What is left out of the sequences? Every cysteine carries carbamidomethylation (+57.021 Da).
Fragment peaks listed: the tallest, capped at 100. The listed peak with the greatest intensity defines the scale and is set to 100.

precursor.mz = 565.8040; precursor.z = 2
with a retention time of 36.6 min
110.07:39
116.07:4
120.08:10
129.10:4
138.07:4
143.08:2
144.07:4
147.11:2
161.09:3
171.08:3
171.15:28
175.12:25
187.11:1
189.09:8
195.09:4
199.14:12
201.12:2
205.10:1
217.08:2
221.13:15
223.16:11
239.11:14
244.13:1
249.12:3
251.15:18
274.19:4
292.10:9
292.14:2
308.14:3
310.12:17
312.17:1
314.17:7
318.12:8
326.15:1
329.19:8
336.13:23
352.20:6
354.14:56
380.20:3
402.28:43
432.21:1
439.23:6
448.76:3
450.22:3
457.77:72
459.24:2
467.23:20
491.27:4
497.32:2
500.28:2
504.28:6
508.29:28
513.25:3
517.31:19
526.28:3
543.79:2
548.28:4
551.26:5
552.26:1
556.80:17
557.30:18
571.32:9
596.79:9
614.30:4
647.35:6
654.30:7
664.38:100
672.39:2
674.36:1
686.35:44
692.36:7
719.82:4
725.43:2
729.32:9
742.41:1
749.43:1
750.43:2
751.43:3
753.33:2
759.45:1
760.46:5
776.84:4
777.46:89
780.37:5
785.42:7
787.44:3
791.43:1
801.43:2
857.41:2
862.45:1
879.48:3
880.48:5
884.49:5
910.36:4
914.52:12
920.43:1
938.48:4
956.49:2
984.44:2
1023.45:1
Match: DTHLFDKVR
Assignment confidence: 99%
Mods: none
Formula: C50H79N15O15
Cleavages seen: 8 of 8
Order not shown by the fragments: none
Fragment assignments: 110.07 immonium H, 120.08 immonium F, 175.12 y1, 189.09 a2, 217.08 b2, 223.16 int. HL-CO, 239.11 int. TH, 244.13 int. DK, 251.15 int. HL, 274.19 y2, 326.15 a3, 336.13 b3-H2O, 352.20 int. THL, 354.14 b3, 402.28 y3, 439.23 a4, 448.76 y7-H2O++, 457.77 y7++, 467.23 b4, 500.28 y4-NH3, 504.28 int. LFDK, 508.29 y8++, 513.25 int. HLFD, 517.31 y4, 556.80 precursor-H2O++, 557.30 precursor-H2O++ M+1, 614.30 b5, 647.35 y5-NH3, 664.38 y5, 729.32 b6, 777.46 y6, 857.41 b7, 914.52 y7, 938.48 b8-H2O, 956.49 b8

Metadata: Source organism: Homo sapiens. Dissociation method: HCD.